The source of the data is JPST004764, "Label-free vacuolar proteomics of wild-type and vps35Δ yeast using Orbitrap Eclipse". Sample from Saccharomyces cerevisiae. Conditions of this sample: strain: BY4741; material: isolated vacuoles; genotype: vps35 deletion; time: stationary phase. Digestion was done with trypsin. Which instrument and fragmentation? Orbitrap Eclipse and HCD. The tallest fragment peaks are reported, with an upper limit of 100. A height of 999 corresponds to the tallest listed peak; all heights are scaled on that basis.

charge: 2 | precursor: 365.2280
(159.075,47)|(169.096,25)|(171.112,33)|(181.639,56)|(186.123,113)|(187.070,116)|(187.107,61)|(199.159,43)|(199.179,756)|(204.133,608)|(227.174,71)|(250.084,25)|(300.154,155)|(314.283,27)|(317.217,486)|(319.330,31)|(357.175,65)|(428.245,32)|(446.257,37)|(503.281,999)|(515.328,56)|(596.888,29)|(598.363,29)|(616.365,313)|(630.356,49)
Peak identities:
204.133,y2
317.217,y3
446.257,y4
503.281,y5
616.365,y6
227.174,b2
186.123,y2-H2O
187.107,y2-NH3
428.245,y4-H2O
199.179,a2
159.075,int(GE-CO)
171.112,int(IG)
187.070,int(GE)
300.154,int(IGE)
357.175,int(GELG)
Suggested sequence: LIGELGK
Assignment confidence: 0.99
Theoretical neutral mass: 728.4432 Da; Precursor error: -2.5 ppm; Cleavages seen: 5 of 6; Organism: Saccharomyces cerevisiae; Observed mass: 728.441 Da; Stretches of unproven order: G6-K7